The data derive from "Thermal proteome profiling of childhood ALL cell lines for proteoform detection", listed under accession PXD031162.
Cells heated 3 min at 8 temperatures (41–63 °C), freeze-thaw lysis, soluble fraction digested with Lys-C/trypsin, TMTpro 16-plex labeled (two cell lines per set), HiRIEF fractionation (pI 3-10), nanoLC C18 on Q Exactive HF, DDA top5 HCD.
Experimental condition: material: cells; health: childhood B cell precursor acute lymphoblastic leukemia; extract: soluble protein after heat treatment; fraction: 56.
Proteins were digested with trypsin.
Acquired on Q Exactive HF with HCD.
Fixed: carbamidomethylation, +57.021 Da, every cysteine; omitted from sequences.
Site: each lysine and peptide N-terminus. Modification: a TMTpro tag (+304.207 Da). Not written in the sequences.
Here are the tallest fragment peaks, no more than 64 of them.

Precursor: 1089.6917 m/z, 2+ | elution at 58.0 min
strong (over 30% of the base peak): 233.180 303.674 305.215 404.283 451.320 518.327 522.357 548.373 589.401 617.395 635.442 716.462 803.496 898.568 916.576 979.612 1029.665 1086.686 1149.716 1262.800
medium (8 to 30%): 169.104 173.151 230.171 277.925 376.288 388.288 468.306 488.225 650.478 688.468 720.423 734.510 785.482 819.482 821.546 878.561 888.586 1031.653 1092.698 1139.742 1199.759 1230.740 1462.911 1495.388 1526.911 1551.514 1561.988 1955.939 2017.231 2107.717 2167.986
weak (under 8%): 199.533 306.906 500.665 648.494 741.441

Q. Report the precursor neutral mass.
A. 2177.369 Da, from (m/z − 1.00728) × 2.

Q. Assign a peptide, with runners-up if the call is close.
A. VNVVSILGITGSVLAK (99%)

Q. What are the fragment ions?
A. whole tag 305.215, a1 376.288, b1 404.283, y1 451.320, b2 518.327, y2 522.357, a3 589.401, b3 617.395, y3 635.442, a4 688.468, b4 716.462, y4 734.510, b5-H2O 785.482, b5 803.496, y5 821.546, y6 878.561, a6 888.586, b6-H2O 898.568, b6 916.576, y7 979.612, b7 1029.665, b8 1086.686, y8 1092.698, y9 1149.716, b9 1199.759, y10 1262.800, y12 1462.911, b13-NH3 1526.911, y13 1561.988

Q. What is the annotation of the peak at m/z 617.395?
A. m/z 617.395 = b3; the first 3 residues (VNV), charge 1+.